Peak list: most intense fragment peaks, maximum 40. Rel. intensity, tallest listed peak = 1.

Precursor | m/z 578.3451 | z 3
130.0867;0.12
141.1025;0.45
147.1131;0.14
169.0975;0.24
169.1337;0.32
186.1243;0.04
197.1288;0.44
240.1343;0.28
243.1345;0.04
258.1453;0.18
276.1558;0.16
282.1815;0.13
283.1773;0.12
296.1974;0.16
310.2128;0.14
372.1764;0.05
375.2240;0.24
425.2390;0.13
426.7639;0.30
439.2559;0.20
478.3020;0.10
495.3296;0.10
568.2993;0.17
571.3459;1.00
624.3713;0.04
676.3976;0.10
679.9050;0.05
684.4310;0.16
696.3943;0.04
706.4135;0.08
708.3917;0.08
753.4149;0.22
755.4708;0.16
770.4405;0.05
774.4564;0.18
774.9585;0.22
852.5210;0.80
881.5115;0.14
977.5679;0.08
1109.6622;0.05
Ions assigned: {"147.11": "y1 +K", "276.16": "y2 +E", "375.22": "y3 +V", "571.35": "y5 +PV", "684.43": "y6 +I", "755.47": "y7 +A", "852.52": "y8 +P", "426.76": "y8++", "1109.66": "y10 +EK", "676.40": "y12++ +IE", "774.46": "y14++ +PV", "186.12": "b1 +(cam)-K", "283.18": "b2 +P", "495.33": "b4 +VI", "624.37": "b5 +E", "753.41": "b6 +E", "881.51": "b7 +K", "679.91": "b12++", "130.09": "y1-NH3", "258.15": "y2-H2O", "478.30": "b4-NH3", "141.10": "int. PA-CO", "169.10": "int. PA", "169.13": "int. PV-CO", "197.13": "int. PV", "243.13": "int. IE", "282.18": "int. PAI", "296.20": "int. PVV", "310.21": "int. PVI", "372.18": "int. IEE", "425.24": "int. PVVE", "439.26": "int. PVIE", "568.30": "int. PVIEE", "696.39": "int. PVIEEK", "774.96": "y14++ M+1"}
Match: (cam)-KPVIEEKPAIPVVEK - 80%; else K(cam)PVIEEKPAIPVVEK - 5%
Protein: Titin (Ttn, A2ASS6); Protein's organism: Mus musculus

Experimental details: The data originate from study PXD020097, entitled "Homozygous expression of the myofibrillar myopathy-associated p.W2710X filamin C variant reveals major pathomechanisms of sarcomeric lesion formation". The sample was prepared from Mus musculus. Laser microdissection of type I and II soleus fiber sarcoplasm; formic acid lysis, reduction/alkylation, tryptic digestion; ~200 ng peptides on UltiMate 3000 nano LC coupled to Q Exactive, label-free DDA; Mascot search, spectral counting. Sample conditions: material: soleus muscle fiber sarcoplasm, laser-microdissected; extract: tryptic digest. Digest: trypsin. Tandem mass spectra were obtained on Q Exactive.